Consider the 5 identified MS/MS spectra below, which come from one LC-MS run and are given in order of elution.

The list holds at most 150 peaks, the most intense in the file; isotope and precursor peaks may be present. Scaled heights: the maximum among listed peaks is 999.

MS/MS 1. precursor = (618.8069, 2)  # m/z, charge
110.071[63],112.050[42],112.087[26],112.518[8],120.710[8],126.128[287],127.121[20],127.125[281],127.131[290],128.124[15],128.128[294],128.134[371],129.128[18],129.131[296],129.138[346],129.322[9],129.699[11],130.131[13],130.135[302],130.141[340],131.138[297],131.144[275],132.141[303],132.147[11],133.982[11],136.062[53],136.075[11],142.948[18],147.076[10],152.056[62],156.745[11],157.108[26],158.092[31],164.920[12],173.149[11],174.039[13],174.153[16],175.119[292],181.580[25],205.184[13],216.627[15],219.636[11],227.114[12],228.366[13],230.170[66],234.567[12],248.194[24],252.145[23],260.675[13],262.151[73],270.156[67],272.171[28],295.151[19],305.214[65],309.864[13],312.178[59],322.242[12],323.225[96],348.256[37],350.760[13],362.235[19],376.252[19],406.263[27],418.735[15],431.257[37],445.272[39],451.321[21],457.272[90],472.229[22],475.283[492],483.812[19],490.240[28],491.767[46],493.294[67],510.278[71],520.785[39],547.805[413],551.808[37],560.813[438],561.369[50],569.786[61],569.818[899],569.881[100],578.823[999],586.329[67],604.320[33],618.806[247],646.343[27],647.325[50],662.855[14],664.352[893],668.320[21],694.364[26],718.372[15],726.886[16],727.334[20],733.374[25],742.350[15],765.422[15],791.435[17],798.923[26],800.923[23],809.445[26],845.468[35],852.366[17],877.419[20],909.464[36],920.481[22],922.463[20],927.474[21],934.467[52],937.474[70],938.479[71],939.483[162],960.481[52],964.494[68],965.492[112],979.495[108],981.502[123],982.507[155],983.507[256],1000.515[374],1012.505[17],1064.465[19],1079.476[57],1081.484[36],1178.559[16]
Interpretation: [TMTpro]-TS[Phospho]PGPTHR (98%)
Interpreted peaks: 175.119 = y1, 312.178 = y2, 510.278 = y4, 664.352 = y6, 406.263 = b1, 727.334 = b4, 157.108 = y1-18, 158.092 = y1-17, 295.151 = y2-17, 646.343 = y6-18, 647.325 = y6-17, 733.374 = y7-98, 475.283 = b2-98, 569.818 = p-98^2, 618.806 = p^2, 490.240 = int PGPTH, 110.071 = immonium H, 112.087 = immonium R-17, 305.214 = intact tag, 126.128 = reporter ion, 127.121 = reporter ion, 127.125 = reporter ion, 127.131 = reporter ion, 128.124 = reporter ion, 128.128 = reporter ion, 128.134 = reporter ion, 129.128 = reporter ion, 129.131 = reporter ion, 129.138 = reporter ion, 130.131 = reporter ion, 130.135 = reporter ion, 130.141 = reporter ion, 131.138 = reporter ion, 131.144 = reporter ion, 132.141 = reporter ion, 132.147 = reporter ion

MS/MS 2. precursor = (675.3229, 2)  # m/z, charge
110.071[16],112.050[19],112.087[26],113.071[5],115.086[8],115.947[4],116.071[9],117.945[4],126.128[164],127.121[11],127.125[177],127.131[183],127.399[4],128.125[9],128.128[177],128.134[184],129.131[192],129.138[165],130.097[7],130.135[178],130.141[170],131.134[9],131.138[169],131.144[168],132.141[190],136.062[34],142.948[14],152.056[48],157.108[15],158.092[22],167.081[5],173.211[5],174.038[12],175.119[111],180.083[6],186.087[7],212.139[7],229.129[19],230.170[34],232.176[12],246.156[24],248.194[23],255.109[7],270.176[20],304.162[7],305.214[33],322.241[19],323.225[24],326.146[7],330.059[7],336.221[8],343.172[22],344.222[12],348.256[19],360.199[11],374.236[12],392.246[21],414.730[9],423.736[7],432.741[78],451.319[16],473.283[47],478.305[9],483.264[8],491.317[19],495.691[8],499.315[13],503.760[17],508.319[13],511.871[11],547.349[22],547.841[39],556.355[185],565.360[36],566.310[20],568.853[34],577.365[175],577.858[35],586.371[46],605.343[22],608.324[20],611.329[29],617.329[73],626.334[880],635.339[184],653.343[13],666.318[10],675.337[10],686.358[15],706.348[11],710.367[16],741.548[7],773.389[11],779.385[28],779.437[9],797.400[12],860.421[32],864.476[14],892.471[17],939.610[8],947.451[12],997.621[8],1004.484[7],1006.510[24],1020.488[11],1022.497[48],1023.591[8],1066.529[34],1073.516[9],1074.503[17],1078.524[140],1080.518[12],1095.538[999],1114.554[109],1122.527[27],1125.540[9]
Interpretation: [TMTpro]-SSSSGS[Phospho]LNAR (90%); [TMTpro]-SSSS[Phospho]GSLNAR (10%)
Same sequence; the site is what is uncertain.
Interpreted peaks (best match): 175.119 = y1, 246.156 = y2, 360.199 = y3, 473.283 = y4, 392.246 = b1, 566.310 = b3, 653.343 = b4, 710.367 = b5, 157.108 = y1-18, 158.092 = y1-17, 229.129 = y2-17, 343.172 = y3-17, 686.358 = y7-98, 773.389 = y8-98, 860.421 = y9-98, 779.385 = b6-98, 892.471 = b7-98, 1006.510 = b8-98, 626.334 = p-98^2, 666.318 = p-18^2, 112.087 = immonium R-17, 305.214 = intact tag, 126.128 = reporter ion, 127.121 = reporter ion, 127.125 = reporter ion, 127.131 = reporter ion, 128.125 = reporter ion, 128.128 = reporter ion, 128.134 = reporter ion, 129.131 = reporter ion, 129.138 = reporter ion, 130.135 = reporter ion, 130.141 = reporter ion, 131.134 = reporter ion, 131.138 = reporter ion, 131.144 = reporter ion, 132.141 = reporter ion

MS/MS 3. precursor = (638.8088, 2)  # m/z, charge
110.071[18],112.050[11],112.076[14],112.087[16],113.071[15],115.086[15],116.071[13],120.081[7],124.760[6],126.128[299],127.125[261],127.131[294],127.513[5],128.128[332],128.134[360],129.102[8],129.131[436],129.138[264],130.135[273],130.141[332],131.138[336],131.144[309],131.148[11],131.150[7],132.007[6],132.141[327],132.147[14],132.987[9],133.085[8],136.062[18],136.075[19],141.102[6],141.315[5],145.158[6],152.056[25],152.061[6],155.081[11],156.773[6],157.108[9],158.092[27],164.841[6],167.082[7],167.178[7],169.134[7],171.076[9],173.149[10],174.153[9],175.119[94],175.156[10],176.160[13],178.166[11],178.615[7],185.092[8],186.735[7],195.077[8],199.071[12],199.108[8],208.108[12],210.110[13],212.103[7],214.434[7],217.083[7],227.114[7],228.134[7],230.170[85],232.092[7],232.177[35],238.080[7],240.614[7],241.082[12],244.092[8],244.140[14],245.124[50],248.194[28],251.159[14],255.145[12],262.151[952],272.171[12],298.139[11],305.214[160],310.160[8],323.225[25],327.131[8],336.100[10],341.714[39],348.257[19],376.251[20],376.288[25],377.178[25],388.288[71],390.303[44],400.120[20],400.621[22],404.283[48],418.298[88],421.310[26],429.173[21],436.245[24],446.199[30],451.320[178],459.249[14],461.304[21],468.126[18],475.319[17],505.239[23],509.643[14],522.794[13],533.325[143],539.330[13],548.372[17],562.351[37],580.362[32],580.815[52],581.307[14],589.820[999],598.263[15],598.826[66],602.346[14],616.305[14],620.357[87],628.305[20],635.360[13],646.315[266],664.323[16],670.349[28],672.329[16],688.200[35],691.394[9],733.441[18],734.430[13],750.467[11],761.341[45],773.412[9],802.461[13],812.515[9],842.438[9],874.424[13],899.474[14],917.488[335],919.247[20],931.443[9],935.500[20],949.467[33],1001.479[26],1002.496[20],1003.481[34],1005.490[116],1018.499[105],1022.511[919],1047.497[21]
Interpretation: [TMTpro]-IDSIS[Phospho]DSR (99%)
Interpreted peaks: 175.119 = y1, 262.151 = y2, 377.178 = y3, 418.298 = b1, 533.325 = b2, 620.357 = b3, 733.441 = b4, 157.108 = y1-18, 158.092 = y1-17, 244.140 = y2-18, 245.124 = y2-17, 446.199 = y4-98, 646.315 = y6-98, 761.341 = y7-98, 602.346 = b3-18, 802.461 = b5-98, 917.488 = b6-98, 390.303 = a1, 589.820 = p-98^2, 112.087 = immonium R-17, 305.214 = intact tag, 126.128 = reporter ion, 127.125 = reporter ion, 127.131 = reporter ion, 128.128 = reporter ion, 128.134 = reporter ion, 129.131 = reporter ion, 129.138 = reporter ion, 130.135 = reporter ion, 130.141 = reporter ion, 131.138 = reporter ion, 131.144 = reporter ion, 131.148 = reporter ion, 131.150 = reporter ion, 132.141 = reporter ion, 132.147 = reporter ion

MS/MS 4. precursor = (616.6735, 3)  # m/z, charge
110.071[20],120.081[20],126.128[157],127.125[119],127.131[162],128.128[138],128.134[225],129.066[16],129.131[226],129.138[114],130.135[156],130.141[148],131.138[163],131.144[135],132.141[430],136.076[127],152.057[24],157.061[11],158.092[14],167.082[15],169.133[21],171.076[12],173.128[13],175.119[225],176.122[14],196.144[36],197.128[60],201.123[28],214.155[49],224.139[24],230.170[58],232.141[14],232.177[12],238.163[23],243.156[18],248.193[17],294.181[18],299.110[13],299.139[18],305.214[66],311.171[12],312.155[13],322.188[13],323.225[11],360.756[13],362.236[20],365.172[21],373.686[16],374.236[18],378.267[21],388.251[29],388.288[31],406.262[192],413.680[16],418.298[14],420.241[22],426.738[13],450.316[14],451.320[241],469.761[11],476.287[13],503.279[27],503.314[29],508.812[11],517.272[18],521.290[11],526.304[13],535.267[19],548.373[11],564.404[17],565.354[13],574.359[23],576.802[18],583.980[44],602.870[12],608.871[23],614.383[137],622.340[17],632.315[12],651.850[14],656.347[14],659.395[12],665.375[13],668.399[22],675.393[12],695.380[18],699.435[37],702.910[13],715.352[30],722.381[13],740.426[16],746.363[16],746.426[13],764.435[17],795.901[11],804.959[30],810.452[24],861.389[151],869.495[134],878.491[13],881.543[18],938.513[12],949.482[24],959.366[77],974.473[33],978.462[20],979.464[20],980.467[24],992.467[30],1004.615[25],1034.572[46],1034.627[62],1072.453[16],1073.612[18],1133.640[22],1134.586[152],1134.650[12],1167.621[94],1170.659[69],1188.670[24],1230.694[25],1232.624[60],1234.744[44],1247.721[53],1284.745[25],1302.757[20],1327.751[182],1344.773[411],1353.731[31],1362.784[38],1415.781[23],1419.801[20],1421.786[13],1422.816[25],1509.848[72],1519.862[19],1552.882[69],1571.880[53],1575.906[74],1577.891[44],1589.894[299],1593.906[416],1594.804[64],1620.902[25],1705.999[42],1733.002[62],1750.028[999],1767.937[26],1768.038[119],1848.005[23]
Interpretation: [TMTpro]-TPPVLS[Phospho]PVRVQDR (99%)
Interpreted peaks: 175.119 = y1, 517.272 = y4, 869.495 = y7, 406.262 = b1, 503.314 = b2, 699.435 = b4, 158.092 = y1-17, 656.347 = y5-17, 426.738 = y7-17^2, 938.513 = y8-98, 469.761 = y8-98^2, 526.304 = y9-98^2, 1247.721 = y11-98, 1344.773 = y12-98, 881.543 = b6-98, 1575.906 = b12-98, 378.267 = a1, 1848.005 = p, 305.214 = intact tag, 126.128 = reporter ion, 127.125 = reporter ion, 127.131 = reporter ion, 128.128 = reporter ion, 128.134 = reporter ion, 129.131 = reporter ion, 129.138 = reporter ion, 130.135 = reporter ion, 130.141 = reporter ion, 131.138 = reporter ion, 131.144 = reporter ion, 132.141 = reporter ion, 176.122 = y1 isotope

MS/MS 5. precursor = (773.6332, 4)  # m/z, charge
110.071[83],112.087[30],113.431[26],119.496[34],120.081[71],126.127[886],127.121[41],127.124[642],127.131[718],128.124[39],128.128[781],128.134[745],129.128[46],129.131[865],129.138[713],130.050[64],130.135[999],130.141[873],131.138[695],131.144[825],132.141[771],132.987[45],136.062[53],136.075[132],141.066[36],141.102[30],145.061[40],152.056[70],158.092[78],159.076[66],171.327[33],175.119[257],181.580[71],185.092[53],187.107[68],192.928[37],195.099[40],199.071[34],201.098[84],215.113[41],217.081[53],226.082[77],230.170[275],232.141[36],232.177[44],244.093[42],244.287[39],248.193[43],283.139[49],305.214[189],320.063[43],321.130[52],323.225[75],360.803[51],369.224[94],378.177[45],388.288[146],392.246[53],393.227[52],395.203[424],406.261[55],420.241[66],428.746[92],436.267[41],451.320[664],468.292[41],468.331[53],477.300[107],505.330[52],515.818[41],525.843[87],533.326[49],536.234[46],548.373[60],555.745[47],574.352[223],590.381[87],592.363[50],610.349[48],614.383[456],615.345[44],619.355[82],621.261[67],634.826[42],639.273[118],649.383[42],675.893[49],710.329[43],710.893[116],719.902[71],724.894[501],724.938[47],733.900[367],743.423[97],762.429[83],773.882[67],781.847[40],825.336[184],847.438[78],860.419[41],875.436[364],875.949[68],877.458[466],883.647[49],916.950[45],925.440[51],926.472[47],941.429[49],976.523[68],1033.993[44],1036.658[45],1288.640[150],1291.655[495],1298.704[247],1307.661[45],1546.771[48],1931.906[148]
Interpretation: [TMTpro]-TALGDDVPRS[Phospho]PPEETVGENEYK[TMTpro] (99%)
Interpreted peaks: 451.320 = y1, 614.383 = y2, 743.423 = y3, 406.261 = b1, 477.300 = b2, 590.381 = b3, 762.429 = b5, 877.458 = b6, 976.523 = b7, 615.345 = b9^2, 860.419 = b13^2, 1298.704 = b10-98, 875.949 = b14-98^2, 1931.906 = b15-18, 926.472 = b15-98^2, 112.087 = immonium R-17, 136.075 = immonium Y, 305.214 = intact tag, 126.127 = reporter ion, 127.121 = reporter ion, 127.124 = reporter ion, 127.131 = reporter ion, 128.124 = reporter ion, 128.128 = reporter ion, 128.134 = reporter ion, 129.128 = reporter ion, 129.131 = reporter ion, 129.138 = reporter ion, 130.135 = reporter ion, 130.141 = reporter ion, 131.138 = reporter ion, 131.144 = reporter ion, 132.141 = reporter ion

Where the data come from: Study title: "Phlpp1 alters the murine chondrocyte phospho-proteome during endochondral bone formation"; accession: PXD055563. The sample is from Mus musculus. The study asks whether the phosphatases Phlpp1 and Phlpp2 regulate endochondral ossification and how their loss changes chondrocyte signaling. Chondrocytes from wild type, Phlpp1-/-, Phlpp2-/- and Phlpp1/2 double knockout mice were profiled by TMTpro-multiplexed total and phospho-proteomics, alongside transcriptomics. Sample details: material: chondrocytes; extract: phosphopeptide enriched (Fe-NTA); fraction: 10. Cleavage enzyme: trypsin. The data come from Orbitrap Fusion Lumos.